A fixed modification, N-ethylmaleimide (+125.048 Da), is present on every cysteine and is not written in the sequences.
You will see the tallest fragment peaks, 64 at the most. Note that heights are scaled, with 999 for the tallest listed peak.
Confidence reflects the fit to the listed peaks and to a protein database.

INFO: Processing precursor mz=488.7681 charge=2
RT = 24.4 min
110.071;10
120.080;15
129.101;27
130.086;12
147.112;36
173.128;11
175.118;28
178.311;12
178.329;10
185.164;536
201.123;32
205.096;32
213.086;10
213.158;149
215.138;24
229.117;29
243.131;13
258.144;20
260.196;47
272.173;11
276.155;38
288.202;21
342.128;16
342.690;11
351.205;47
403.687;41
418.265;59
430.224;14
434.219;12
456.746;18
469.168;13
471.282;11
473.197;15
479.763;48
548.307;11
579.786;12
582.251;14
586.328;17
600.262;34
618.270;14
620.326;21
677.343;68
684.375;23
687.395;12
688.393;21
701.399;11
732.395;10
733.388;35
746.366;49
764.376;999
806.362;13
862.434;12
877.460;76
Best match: VISGSDGTLK
Chance of being right: 0.99
Modifications: none; Elemental formula: C41H73N11O16; Calculated monoisotopic mass: 975.5237 Da; Explained intensity: 77%; Bonds covered: 7 of 9; Measured neutral mass: 975.522 Da; Order taken from the database: S5-D6, G7-T8
What each peak is: 129.101 = y1-H2O+ | 130.086 = y1-NH3+ | 147.112 = y1+ | 173.128 = IS-CO internal | 185.164 = a2+ | 201.123 = IS internal | 213.158 = b2+ | 215.138 = TL internal | 258.144 = y5-H2O++ | 260.196 = y2+ | 418.265 = y4+ | 430.224 = y9-H2O++ | 479.763 = parent-H2O++ | 620.326 = y6+ | 677.343 = y7+ | 746.366 = y8-H2O+ | 764.376 = y8+ | 877.460 = y9+

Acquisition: Organisms in this study: Yarrowia lipolytica and Rhodotorula toruloides. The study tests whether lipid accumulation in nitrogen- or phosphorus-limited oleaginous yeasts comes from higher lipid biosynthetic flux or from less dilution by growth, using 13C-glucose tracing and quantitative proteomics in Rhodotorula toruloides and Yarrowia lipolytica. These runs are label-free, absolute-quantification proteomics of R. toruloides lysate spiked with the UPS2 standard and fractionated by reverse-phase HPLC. Experimental condition: strain: IFO0880; material: cells; method: label-free data-dependent acquisition, Orbitrap Fusion Lumos. Protease used: trypsin. The technique used to fragment the peptides was HCD.